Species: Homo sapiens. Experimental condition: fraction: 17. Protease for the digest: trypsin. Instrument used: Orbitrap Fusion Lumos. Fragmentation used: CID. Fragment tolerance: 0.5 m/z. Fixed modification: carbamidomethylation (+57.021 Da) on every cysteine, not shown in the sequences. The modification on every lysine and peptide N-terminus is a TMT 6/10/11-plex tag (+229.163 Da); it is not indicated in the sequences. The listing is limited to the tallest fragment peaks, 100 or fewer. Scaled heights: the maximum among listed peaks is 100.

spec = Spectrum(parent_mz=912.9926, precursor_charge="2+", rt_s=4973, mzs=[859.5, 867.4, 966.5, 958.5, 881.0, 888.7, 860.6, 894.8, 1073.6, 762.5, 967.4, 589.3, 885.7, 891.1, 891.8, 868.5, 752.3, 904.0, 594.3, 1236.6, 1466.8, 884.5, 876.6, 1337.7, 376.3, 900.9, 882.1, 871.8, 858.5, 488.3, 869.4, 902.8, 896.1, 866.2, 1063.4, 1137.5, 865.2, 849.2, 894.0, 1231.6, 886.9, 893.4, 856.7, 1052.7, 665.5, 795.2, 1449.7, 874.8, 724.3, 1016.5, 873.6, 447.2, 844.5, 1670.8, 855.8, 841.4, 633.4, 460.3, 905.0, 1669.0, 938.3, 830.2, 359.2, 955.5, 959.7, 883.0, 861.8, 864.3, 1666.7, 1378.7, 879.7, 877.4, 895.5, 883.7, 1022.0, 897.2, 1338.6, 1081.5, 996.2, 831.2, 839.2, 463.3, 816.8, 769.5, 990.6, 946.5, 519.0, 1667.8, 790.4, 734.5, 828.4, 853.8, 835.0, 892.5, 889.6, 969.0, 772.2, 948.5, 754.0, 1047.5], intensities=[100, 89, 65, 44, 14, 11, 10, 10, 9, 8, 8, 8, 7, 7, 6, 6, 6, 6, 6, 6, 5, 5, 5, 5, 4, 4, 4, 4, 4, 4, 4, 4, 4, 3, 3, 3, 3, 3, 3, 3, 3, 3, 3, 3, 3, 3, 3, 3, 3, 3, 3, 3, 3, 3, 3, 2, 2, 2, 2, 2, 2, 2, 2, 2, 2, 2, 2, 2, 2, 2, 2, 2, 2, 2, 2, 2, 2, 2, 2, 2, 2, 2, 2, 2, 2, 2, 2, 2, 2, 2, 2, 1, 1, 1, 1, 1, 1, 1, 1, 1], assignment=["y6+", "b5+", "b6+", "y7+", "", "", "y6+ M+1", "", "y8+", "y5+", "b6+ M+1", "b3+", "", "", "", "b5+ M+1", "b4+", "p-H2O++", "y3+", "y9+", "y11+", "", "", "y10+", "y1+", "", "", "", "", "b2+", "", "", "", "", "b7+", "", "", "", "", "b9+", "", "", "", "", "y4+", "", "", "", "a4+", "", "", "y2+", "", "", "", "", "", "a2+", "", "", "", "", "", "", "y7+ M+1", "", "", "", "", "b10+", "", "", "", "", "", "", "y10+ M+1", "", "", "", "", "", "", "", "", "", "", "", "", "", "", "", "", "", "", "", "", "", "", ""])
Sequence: EETYDVPPAFAK
Match confidence: 99%
Mods: only the fixed ones
Matched intensity: 66%
Backbone bonds with an ion: 11 of 11
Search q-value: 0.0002
Measured neutral mass: 1823.971 Da
Order not shown by the fragments: none